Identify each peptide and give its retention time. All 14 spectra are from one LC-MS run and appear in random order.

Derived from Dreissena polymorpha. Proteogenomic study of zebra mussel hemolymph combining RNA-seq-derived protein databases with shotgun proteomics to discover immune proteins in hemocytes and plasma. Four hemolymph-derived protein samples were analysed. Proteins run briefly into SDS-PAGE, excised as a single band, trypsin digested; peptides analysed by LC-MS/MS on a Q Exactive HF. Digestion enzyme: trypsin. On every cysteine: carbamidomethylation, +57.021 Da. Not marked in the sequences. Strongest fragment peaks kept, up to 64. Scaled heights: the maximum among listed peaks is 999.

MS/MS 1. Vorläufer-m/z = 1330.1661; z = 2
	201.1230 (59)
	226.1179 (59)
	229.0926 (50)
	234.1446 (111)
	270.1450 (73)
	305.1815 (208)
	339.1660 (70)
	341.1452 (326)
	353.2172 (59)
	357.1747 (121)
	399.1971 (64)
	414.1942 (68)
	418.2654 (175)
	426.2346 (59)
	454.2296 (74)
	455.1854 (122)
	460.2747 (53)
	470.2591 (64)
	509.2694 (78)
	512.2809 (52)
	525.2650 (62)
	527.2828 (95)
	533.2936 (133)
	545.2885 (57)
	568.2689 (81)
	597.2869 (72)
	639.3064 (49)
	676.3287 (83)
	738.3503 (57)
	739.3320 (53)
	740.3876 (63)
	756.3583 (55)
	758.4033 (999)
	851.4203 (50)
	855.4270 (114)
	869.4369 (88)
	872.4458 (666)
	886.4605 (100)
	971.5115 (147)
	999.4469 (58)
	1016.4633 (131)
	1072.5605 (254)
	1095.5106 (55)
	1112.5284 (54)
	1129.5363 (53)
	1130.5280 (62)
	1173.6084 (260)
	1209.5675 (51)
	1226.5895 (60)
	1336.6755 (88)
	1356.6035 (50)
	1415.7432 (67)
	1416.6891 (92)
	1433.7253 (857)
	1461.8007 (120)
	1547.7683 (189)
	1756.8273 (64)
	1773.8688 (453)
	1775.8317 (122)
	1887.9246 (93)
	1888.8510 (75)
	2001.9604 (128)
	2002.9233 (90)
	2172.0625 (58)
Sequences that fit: {"LSSSIGINNPENPYTTVNPQDIASK": "almost certain, 99%"}
Fragment ions: y7 758.4033, y13 1433.7253, y8 872.4458, y16 1773.8688, int NPE 341.1452, y11 1173.6084, y10 1072.5605, y3 305.1815, y14 1547.7683, y4 418.2654, y9 971.5115, y5 533.2936, y18 2001.9604, int NNPE 455.1854, b4-H2O 357.1747, y8-NH3 855.4270, y2 234.1446, b9 886.4605, b6-H2O 527.2828, y13-NH3 1416.6891, b9-NH3 869.4369, y12 1336.6755, int PYTTVN 676.3287, int PQDI 454.2296, b3-H2O 270.1450, y16-NH3 1756.8273, int GINN 399.1971, b5-H2O 470.2591, y7-H2O 740.3876, int PQDIA 525.2650, b12 1226.5895, b2 201.1230, int PQ 226.1179, y20 2172.0625, b6 545.2885, b12-NH3 1209.5675, int NN 229.0926
Retention time: 66.8 min

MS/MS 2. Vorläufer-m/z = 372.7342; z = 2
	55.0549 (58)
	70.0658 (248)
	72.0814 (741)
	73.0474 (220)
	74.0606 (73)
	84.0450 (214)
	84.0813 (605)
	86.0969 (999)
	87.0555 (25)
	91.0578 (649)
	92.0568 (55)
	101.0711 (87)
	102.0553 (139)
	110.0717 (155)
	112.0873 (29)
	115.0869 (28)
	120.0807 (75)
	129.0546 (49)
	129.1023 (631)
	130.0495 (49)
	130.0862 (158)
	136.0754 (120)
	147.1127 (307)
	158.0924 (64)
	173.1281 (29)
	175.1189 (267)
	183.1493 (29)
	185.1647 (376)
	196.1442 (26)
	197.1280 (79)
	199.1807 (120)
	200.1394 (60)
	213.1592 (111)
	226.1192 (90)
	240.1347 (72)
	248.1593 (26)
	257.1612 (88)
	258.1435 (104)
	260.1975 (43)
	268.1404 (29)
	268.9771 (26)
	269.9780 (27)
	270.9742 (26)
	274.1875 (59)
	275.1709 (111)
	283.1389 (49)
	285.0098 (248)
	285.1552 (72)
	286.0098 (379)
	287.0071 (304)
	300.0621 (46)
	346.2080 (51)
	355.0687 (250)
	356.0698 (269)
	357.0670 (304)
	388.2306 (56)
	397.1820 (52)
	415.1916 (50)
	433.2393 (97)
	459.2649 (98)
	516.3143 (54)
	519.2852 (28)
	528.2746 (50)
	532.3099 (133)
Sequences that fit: {"VLVSAQK": "almost certain, 98%"}
Fragment ions: Imm-L/I 86.0969, Imm-V 72.0814, y1-H2O 129.1023, Imm-K-NH3 84.0813, a2 185.1647, y1 147.1127, Imm-Q-NH3 84.0450, y1-NH3 130.0862, y5 532.3099, y2 275.1709, b2 213.1592, y2-NH3 258.1435, y4 433.2393, y2-H2O 257.1612, Imm-Q 101.0711, y3 346.2080
Probable second peptide in the scan: ERELEANVR, charge 3, m/z 372.53; its peaks: y1 175.1189, y2 274.1875, y3 388.2306, b3 415.1916, y4 459.2649, b4 528.2746
Retention time: 19.9 min

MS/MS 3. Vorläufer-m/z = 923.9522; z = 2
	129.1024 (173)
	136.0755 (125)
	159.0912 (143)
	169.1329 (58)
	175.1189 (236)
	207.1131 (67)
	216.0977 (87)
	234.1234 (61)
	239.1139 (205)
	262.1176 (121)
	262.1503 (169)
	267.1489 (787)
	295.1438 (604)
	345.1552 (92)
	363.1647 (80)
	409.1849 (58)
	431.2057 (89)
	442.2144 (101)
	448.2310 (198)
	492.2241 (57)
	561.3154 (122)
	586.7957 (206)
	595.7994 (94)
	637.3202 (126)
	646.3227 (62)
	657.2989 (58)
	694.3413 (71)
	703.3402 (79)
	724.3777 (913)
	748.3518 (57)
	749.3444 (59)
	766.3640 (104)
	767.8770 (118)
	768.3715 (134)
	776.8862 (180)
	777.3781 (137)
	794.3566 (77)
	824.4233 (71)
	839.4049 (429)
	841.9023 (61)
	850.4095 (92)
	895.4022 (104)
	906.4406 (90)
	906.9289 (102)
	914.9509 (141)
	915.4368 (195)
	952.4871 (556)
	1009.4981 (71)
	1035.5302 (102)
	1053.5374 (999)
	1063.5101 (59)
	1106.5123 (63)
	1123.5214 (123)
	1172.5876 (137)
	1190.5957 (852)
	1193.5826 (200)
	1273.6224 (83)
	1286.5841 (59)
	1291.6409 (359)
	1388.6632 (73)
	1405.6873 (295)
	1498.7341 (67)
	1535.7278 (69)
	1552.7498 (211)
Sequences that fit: {"FFFNTHTIDYLWSR": "almost certain, 99%"}
Fragment ions: y8 1053.5374, y5 724.3777, y9 1190.5957, a2 267.1489, b2 295.1438, y7 952.4871, y6 839.4049, y10 1291.6409, y11 1405.6873, y1 175.1189, y12 1552.7498, y9-H2O(2+) 586.7957, int TH 239.1139, y3 448.2310, p-NH3(2+) 915.4368, y12(2+) 776.8862, y2 262.1503, Imm-W 159.0912, p-H2O(2+) 914.9509, y9-H2O 1172.5876, y12-NH3(2+) 768.3715, y10-H2O(2+) 637.3202, Imm-Y 136.0755, b9 1123.5214, y4 561.3154, int FN 262.1176, y12-H2O(2+) 767.8770, a6 766.3640, b7 895.4022, y8-H2O 1035.5302, b3 442.2144, y9(2+) 595.7994, int FNT-H2O 345.1552, y13(2+) 850.4095, y3-NH3 431.2057, int NT 216.0977, y10-H2O 1273.6224, int FNT 363.1647, y11(2+) 703.3402, b6 794.3566, y11-NH3 1388.6632, y11-H2O(2+) 694.3413, y12-NH3 1535.7278, y10(2+) 646.3227, y13-NH3(2+) 841.9023, int FN-CO 234.1234, b10 1286.5841, int FFN 409.1849, b5 657.2989
Retention time: 79.5 min

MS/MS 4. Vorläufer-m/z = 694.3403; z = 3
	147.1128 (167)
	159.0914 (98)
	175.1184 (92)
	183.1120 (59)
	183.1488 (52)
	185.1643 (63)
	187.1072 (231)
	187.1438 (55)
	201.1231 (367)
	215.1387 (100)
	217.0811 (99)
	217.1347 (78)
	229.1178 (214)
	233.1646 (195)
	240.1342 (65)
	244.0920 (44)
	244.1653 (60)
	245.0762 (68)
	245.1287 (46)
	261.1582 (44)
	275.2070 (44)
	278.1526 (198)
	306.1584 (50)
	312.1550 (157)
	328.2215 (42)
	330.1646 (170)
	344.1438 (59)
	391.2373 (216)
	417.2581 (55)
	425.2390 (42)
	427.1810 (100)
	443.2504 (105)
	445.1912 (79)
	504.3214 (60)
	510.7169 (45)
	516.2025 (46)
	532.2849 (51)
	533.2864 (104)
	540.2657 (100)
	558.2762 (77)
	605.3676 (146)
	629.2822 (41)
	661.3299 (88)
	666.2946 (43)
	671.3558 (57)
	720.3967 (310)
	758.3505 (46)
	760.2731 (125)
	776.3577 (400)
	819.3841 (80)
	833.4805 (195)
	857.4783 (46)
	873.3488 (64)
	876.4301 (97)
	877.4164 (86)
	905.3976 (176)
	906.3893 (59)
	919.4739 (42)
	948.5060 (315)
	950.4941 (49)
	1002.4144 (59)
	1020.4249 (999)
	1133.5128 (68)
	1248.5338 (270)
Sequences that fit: {"FIRDEDEDLDLDTILMK": "almost certain, 99%"}
Fragment ions: b8 1020.4249, b6 776.3577, int DL-CO 201.1231, y8 948.5060, y6 720.3967, b10 1248.5338, y3 391.2373, int DL 229.1178, y2 278.1526, a2 233.1646, y7 833.4805, b7 905.3976, int LDT 330.1646, y1 147.1128, int LDT-H2O 312.1550, y5 605.3676, int LDTI 443.2504, int TI 215.1387, int DT 217.0811, b5 661.3299, int DLDT 445.1912, b9 1133.5128, int DE 245.0762, y4 504.3214, int DLD 344.1438, b8-H2O 1002.4144, b3 417.2581, int TI-CO 187.1438, b4 532.2849, b6-H2O 758.3505, int RDED 516.2025, b8(2+) 510.7169, b2 261.1582, int TIL 328.2215
Retention time: 76.3 min

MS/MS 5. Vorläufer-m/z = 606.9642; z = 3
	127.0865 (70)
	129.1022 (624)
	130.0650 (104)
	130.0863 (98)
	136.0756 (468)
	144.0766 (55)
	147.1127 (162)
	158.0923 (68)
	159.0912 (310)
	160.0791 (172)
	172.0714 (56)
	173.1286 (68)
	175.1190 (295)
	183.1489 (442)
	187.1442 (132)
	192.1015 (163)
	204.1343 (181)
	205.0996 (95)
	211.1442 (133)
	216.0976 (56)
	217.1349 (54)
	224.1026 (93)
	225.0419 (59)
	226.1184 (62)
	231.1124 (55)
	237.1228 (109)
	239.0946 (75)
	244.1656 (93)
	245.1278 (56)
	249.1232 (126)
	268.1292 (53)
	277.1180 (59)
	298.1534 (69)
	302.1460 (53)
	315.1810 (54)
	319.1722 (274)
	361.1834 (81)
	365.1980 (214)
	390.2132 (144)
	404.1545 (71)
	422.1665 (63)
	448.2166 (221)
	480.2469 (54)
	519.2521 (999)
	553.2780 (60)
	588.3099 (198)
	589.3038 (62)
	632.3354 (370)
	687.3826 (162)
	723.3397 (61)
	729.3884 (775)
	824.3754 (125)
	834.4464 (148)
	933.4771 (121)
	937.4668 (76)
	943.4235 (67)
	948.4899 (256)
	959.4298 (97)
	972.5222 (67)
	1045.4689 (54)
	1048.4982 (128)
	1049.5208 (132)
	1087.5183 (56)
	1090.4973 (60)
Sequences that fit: {"NGPSTWKDGFPIAEGSR": "almost certain, 99%"}
Fragment ions: y5 519.2521, y7 729.3884, int PI-CO 183.1489, y6 632.3354, Imm-W 159.0912, y1 175.1190, y3 319.1722, y4 448.2166, y7(2+) 365.1980, int PI 211.1442, y10 1048.4982, y9 933.4771, y1-NH3 158.0923, b9 943.4235, b10 1090.4973, y4-NH3(2+) 216.0976, int FP 245.1278, b2 172.0714, a2 144.0766, int WK 315.1810, int FP-CO 217.1349, y3-NH3 302.1460
Probable second peptide in the scan: MTSNDWKNEYYWGK, charge 3, m/z 607.94; its peaks: y1 147.1127, y2 204.1343, y3 390.2132, y4 553.2780, y7 959.4298, y8 1087.5183
Retention time: 52.5 min

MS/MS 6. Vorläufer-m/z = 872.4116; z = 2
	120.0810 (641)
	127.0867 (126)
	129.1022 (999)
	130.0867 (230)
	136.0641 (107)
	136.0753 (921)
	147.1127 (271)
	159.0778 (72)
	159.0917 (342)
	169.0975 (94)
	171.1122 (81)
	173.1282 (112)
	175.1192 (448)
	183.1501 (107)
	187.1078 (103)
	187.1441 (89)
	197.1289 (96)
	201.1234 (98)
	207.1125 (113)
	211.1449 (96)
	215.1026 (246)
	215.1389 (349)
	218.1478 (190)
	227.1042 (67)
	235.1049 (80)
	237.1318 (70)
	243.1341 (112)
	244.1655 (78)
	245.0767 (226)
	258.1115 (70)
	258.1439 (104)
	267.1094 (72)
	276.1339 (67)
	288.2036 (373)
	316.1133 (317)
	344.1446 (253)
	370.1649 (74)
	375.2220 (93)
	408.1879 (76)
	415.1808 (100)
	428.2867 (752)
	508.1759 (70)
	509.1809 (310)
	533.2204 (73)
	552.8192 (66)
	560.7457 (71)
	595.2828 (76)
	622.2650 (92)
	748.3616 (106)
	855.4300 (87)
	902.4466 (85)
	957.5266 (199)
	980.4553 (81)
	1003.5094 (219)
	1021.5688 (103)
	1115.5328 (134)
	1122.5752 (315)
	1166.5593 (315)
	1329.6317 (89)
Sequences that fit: {"VDEAYYTCWQPLAK": "highly likely, 90%"}
Fragment ions: y1-H2O 129.1022, Imm-Y 136.0753, y4 428.2867, Imm-W 159.0917, int DEA 316.1133, y9 1166.5593, y1 147.1127, b3 344.1446, b2 215.1026, y1-NH3 130.0867, y8 1003.5094, y2 218.1478, a2 187.1078, b4 415.1808, y2-NH3 201.1234, y10 1329.6317, y7 902.4466
Retention time: 68.1 min

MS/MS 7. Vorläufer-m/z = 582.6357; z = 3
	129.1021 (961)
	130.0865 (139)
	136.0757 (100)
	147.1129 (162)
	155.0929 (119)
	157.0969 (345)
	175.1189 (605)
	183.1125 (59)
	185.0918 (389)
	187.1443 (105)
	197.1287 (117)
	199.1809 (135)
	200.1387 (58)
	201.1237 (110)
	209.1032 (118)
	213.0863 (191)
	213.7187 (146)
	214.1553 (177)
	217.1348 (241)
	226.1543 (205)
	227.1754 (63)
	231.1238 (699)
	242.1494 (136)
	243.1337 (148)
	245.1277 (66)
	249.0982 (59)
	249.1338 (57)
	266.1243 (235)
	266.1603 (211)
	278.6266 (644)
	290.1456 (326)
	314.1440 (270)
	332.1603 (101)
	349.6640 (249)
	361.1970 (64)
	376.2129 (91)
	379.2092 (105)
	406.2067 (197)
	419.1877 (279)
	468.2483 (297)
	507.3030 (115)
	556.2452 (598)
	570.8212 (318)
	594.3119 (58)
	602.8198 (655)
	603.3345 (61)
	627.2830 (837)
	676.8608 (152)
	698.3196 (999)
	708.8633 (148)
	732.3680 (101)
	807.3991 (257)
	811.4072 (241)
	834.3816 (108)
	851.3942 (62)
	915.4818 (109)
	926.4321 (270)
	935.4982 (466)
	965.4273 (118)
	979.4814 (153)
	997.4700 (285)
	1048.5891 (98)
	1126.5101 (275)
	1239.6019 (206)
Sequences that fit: {"KHQLLEADIAAHEDR": "almost certain, 99%"}
Fragment ions: y6 698.3196, y5 627.2830, y4(2+) 278.6266, y1 175.1189, y4 556.2452, b8 935.4982, y2 290.1456, b8(2+) 468.2483, y9 997.4700, y3 419.1877, y10 1126.5101, y8 926.4321, y5(2+) 314.1440, y6(2+) 349.6640, y7 811.4072, int HQ 266.1243, b2 266.1603, y11 1239.6019, y7(2+) 406.2067, int QL-CO 214.1553, int LE 243.1337, int QL 242.1494, int LL-CO 199.1809, int AH 209.1032, b4 507.3030, int HQL 379.2092, b3-H2O 376.2129, int LL 227.1754, b2-NH3 249.1338
Retention time: 29.2 min

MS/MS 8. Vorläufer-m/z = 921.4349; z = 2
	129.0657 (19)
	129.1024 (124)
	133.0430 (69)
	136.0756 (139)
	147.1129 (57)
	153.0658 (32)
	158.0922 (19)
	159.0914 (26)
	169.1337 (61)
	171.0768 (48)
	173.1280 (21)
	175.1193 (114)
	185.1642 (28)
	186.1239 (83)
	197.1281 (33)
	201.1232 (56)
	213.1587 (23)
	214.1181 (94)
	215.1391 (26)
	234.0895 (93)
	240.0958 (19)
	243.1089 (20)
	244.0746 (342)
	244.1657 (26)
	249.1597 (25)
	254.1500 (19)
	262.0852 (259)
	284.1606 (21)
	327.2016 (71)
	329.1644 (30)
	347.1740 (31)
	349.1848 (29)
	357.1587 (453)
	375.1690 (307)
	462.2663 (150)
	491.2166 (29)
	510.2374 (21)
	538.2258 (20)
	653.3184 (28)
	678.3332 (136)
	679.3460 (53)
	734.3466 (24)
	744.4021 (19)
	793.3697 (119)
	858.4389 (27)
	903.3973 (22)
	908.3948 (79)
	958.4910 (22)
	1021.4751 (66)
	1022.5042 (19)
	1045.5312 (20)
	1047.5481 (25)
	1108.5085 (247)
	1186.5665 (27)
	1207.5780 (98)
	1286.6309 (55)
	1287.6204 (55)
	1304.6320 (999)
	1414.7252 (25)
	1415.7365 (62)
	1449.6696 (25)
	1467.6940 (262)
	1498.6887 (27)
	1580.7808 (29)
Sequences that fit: {"CTIYPVSLDDTDISSR": "almost certain, 99%"}
Fragment ions: y12 1304.6320, b3-H2O 357.1587, b2-H2O 244.0746, b3 375.1690, y13 1467.6940, b2 262.0852, y10 1108.5085, y4 462.2663, Imm-Y 136.0756, y6 678.3332, y7 793.3697, y1 175.1193, y11 1207.5780, a2 234.0895, y8 908.3948, a1 133.0430, y9 1021.4751, int PV-CO 169.1337, int SL 201.1232, y12-H2O 1286.6309, int PV 197.1281, a3 347.1740, y14 1580.7808, y3 349.1848, int TI 215.1391, y13-H2O 1449.6696, b6 734.3466, int SL-CO 173.1280, a4 510.2374, int PVS 284.1606, b4 538.2258, y1-NH3 158.0922
Retention time: 67.2 min

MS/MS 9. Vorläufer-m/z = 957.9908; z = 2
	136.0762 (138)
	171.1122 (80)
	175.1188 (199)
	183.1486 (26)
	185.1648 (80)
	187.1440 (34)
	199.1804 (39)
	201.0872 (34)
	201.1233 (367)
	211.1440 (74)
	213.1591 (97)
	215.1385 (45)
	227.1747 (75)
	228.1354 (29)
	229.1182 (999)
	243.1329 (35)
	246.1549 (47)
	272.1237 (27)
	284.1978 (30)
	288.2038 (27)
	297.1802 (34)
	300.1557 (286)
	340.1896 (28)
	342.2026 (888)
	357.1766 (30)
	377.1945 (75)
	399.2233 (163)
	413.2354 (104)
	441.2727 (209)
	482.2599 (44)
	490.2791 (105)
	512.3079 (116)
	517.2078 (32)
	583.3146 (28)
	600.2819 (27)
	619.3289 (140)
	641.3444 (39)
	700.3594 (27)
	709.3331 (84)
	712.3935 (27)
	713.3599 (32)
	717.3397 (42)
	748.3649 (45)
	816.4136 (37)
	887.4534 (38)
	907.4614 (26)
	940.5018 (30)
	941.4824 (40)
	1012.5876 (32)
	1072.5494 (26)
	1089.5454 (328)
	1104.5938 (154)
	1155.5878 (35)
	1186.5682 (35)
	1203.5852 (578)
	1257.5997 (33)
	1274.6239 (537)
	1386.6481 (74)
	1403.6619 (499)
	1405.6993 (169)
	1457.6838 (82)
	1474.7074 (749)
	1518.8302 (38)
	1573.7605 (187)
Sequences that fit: {"DLLVAEANMPLEELMAR": "almost certain, 99%"}
Fragment ions: b2 229.1182, b3 342.2026, y13 1474.7074, y10 1203.5852, y11 1274.6239, y12 1403.6619, a2 201.1233, y9 1089.5454, int VAE 300.1557, b4 441.2727, y1 175.1188, y14 1573.7605, y5 619.3289, b5 512.3079, y4 490.2791, int LV 213.1591, y13-NH3 1457.6838, int VA 171.1122, int LV-CO 185.1648, y3 377.1945, int LL 227.1747, y12-NH3 1386.6481, int PL 211.1440, y2 246.1549, int LE-CO 215.1385, y6 748.3649, y8-NH3 941.4824, int LL-CO 199.1804, b6 641.3444, int LE 243.1329, y10-NH3 1186.5682, int AE 201.0872, y11-NH3 1257.5997, int LVA 284.1978, y8-H2O 940.5018, b7 712.3935, int AEA 272.1237, int PL-CO 183.1486
Retention time: 87.2 min

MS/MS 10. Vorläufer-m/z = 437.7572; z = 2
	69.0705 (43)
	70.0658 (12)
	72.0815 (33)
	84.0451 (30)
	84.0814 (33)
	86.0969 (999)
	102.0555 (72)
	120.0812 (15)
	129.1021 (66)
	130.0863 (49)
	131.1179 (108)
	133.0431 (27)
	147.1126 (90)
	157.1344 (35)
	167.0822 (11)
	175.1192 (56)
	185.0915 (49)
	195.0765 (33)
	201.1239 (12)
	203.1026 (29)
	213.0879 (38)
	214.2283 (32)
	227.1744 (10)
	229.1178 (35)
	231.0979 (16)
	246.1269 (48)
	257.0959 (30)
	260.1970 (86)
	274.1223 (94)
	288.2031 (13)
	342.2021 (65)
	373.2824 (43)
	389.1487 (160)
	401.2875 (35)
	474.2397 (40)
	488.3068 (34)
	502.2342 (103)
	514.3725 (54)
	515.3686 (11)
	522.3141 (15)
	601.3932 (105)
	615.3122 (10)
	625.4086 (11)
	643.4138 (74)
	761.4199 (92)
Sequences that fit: {"ICLDILK": "almost certain, 98%"}
Fragment ions: Imm-L/I 86.0969, int CLD 389.1487, y5 601.3932, b4 502.2342, b2 274.1223, y6 761.4199, y1 147.1126, y2 260.1970, y1-H2O 129.1021, int LDI 342.2021, y1-NH3 130.0863, a2 246.1269, y3 373.2824, a4 474.2397, int LD 229.1178, y4 488.3068, Imm-K-NH3 84.0814, Imm-C(cam) 133.0431, int LD-CO 201.1239, b5 615.3122, int IL 227.1744
Retention time: 64.8 min

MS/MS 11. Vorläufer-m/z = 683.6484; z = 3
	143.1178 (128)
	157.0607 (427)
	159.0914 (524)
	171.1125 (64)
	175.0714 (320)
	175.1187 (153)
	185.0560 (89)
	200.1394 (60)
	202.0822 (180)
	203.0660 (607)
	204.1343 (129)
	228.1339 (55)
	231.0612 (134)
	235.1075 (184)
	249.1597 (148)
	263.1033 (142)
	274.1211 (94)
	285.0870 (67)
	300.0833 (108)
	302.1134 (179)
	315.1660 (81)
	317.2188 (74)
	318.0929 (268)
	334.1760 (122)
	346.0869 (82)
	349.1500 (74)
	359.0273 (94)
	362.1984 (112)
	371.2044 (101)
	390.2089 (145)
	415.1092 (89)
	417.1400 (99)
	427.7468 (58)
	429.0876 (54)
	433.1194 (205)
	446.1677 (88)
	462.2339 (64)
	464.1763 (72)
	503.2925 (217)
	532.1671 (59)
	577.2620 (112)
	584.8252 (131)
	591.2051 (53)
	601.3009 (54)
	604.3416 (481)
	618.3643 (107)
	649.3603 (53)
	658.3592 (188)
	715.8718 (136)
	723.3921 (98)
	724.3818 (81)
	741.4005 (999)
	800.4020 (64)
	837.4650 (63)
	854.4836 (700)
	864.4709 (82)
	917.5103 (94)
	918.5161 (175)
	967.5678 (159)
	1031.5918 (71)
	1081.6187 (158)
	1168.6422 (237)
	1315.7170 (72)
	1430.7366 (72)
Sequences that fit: {"SDDDWDFSNIIHTLTNR": "almost certain, 99%"}
Fragment ions: y6 741.4005, y7 854.4836, b2 203.0660, Imm-W 159.0914, y5 604.3416, a2 175.0714, b3 318.0929, y10 1168.6422, y4 503.2925, b4 433.1194, y11(2+) 658.3592, int FS 235.1075, int SN 202.0822, int DW 302.1134, y8 967.5678, y9 1081.6187, y1 175.1187, y3 390.2089, int DF 263.1033, y12(2+) 715.8718, int DD 231.0612, y10(2+) 584.8252, y6-H2O(2+) 362.1984, b3-H2O 300.0833, y6(2+) 371.2044, int DDW 417.1400, y6-H2O 723.3921, b2-H2O 185.0560, b4-H2O 415.1092, int DDD 346.0869, int SNI 315.1660, int FSN 349.1500, y11 1315.7170, y12 1430.7366, int DFSN 464.1763, int FSNI 462.2339, y13-NH3(2+) 800.4020, y7-NH3 837.4650, int NI-CO 200.1394, int DDDW 532.1671, y7(2+) 427.7468, int NI 228.1339, y11-H2O(2+) 649.3603
Retention time: 85.2 min

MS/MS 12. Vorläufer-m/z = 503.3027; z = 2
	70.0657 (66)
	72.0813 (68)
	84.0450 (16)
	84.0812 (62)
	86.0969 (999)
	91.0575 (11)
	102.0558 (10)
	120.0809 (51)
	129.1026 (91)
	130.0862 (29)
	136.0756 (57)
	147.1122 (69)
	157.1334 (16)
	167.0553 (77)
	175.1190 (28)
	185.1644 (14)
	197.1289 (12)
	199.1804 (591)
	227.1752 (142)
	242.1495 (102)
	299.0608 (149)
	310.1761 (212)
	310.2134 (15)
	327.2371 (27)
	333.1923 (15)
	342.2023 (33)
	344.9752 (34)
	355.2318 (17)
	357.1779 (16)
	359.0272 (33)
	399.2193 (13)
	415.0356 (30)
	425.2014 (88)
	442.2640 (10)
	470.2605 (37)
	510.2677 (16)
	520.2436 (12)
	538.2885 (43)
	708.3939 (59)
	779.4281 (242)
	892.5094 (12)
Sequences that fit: {"LIAGLLDYK": "almost certain, 99%"}
Fragment ions: Imm-L/I 86.0969, a2 199.1804, y7 779.4281, y2 310.1761, b2 227.1752, int IAG 242.1495, y1-H2O 129.1026, y3 425.2014, y1 147.1122, Imm-K-NH3 84.0812, y6 708.3939, Imm-Y 136.0756, y4 538.2885, int LLD 342.2023, y1-NH3 130.0862, a4 327.2371, b4 355.2318, y8 892.5094
Retention time: 67.3 min

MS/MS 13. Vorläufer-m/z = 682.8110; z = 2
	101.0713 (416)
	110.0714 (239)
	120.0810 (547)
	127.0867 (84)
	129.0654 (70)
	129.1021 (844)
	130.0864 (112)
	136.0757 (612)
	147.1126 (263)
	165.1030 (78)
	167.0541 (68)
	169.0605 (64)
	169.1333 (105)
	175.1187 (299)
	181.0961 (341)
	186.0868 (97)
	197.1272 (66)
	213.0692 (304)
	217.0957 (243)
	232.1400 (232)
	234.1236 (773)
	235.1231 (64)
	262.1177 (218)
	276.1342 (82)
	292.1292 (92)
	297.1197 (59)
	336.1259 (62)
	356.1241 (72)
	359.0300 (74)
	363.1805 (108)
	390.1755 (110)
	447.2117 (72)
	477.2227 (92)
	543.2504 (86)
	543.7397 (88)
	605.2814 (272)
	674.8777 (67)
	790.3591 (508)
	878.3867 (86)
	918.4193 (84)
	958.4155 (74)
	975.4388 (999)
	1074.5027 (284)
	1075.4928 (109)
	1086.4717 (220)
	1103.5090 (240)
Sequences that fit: {"NFQGQGQQNMGR": "almost certain, 99%"}
Fragment ions: y9 975.4388, a2 234.1236, Imm-F 120.0810, y7 790.3591, Imm-Q 101.0713, y1 175.1187, y5 605.2814, y10 1103.5090, y2 232.1400, y10-NH3 1086.4717, b2 262.1177, b3 390.1755, y3 363.1805, int QG 186.0868, y4 477.2227, y10-NH3(2+) 543.7397, y8 918.4193, int FQ 276.1342, y9-NH3 958.4155
Retention time: 22.1 min

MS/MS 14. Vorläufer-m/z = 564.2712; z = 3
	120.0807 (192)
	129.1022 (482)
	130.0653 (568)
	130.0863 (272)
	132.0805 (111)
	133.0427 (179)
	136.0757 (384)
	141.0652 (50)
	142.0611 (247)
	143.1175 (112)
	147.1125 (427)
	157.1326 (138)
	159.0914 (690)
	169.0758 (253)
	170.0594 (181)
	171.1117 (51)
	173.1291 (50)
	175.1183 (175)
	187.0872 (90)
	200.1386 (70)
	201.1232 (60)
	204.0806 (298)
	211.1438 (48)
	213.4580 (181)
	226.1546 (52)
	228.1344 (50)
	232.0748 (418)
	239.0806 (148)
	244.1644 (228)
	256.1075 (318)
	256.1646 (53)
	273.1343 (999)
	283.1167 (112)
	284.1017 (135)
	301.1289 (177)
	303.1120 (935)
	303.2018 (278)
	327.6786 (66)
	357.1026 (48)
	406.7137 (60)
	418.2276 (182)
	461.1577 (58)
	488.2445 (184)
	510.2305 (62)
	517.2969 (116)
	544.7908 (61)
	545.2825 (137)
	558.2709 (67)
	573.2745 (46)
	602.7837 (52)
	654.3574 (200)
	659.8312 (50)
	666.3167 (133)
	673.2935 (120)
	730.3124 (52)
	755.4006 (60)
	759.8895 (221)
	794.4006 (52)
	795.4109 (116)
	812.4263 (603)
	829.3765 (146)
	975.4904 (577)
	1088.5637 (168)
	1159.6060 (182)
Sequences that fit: {"NWCAALYGTHVDGVK": "almost certain, 99%"}
Fragment ions: a2 273.1343, int CAA 303.1120, Imm-W 159.0914, y8 812.4263, y9 975.4904, y1-H2O 129.1022, y1 147.1125, int CA 232.0748, Imm-Y 136.0757, int CA-CO 204.0806, y3 303.2018, y1-NH3 130.0863, y6 654.3574, y9(2+) 488.2445, y4 418.2276, y11 1159.6060, Imm-C(cam) 133.0427, b2 301.1289, y10 1088.5637, b2-NH3 284.1017, y8-NH3 795.4109, y5 517.2969, b2-H2O 283.1167, p-H2O(3+) 558.2709, y6(2+) 327.6786, y10(2+) 544.7908, y8(2+) 406.7137, y7 755.4006, b3 461.1577, int AAL 256.1646, y8-H2O 794.4006
Retention time: 54.0 min